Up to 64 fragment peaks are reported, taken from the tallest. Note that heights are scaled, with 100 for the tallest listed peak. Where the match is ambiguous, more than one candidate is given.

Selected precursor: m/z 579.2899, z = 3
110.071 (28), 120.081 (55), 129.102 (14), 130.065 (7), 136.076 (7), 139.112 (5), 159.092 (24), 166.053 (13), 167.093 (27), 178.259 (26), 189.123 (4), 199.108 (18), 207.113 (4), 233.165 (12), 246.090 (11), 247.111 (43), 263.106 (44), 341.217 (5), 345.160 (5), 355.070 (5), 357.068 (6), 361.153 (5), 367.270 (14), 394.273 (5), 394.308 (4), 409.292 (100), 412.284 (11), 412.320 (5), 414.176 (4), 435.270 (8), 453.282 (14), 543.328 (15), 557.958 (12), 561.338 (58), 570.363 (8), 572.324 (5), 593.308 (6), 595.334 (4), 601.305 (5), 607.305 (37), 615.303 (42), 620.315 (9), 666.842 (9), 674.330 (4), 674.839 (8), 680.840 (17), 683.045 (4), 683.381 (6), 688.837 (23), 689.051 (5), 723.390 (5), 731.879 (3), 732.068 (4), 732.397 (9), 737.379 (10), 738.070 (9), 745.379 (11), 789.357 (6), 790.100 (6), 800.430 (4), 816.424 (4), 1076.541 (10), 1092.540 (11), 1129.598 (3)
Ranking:
* MNVKVLDFEHFLPM[+15.9949] (confidence 99%)
Modifications: oxidation on M14; Elemental formula: C80H122N18O21S2; Calculated mass: 1734.8473 Da; Matched intensity: 31%; Bonds covered: 10 of 13; From protein: Myosin light polypeptide 6 (MYL6, P60660); Residues: 60-73; Order not shown by the fragments: M1-N2, K4-V5, L6-D7
Peak identities:
110.071 → immonium H
120.081 → immonium F
166.053 → y1
199.108 → y2-CH4SO
246.090 → b2
263.106 → y2
345.160 → b3
414.176 → int(FEH)
557.958 → parent-CH4SO+++
572.324 → b5
607.305 → b10++
680.840 → b11++
737.379 → b12++
789.357 → y6
800.430 → b7
1076.541 → b9

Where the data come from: Sample from Homo sapiens. Recorded for this sample: material: brain tumor tissue; clinical group: medulloblastoma; extract: HLA class II immunoprecipitation (Tü39 and L243). The peptides under study were measured in the absence of a protease digestion step. Instrument and fragmentation method: Orbitrap Fusion Lumos, HCD.